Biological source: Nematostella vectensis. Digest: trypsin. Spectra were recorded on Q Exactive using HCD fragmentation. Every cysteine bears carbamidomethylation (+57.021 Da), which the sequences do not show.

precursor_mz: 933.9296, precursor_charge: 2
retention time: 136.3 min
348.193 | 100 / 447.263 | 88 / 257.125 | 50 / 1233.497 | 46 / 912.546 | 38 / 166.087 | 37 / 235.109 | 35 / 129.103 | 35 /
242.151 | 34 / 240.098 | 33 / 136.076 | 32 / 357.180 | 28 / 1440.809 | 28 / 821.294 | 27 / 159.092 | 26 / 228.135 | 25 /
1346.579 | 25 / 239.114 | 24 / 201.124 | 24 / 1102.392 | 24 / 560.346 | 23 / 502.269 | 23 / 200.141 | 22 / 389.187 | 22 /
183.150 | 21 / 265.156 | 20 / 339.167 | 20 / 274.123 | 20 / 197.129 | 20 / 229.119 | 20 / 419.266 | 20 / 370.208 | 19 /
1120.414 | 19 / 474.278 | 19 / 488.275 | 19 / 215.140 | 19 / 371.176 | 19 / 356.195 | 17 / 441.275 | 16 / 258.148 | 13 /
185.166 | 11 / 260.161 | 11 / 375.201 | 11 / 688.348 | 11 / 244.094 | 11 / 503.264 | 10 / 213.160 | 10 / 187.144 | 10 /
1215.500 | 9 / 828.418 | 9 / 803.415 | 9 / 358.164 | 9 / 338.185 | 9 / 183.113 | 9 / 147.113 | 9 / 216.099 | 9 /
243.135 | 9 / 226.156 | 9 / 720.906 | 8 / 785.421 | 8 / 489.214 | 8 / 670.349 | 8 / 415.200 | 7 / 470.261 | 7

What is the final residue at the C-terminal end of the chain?
Phenylalanine, written F.

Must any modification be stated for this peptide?
None.

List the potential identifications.
1) ICGSAGCDPDSLIQQVF: 99%

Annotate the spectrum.
166.09: y1; 265.16: y2; 274.12: b2; 489.21: b5; 503.26: y4-H2O; 821.29: b8; 1102.39: b11-H2O; 1120.41: b11; 1233.50: b12; 1346.58: b13

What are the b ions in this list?
b2, b5, b8, b11, b12 and b13.

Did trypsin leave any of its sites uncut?
Missed cleavages: none.

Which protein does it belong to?
SSD domain-containing protein (NEMVEDRAFT_v1g99833, A7S0G1), residues 898 to 914.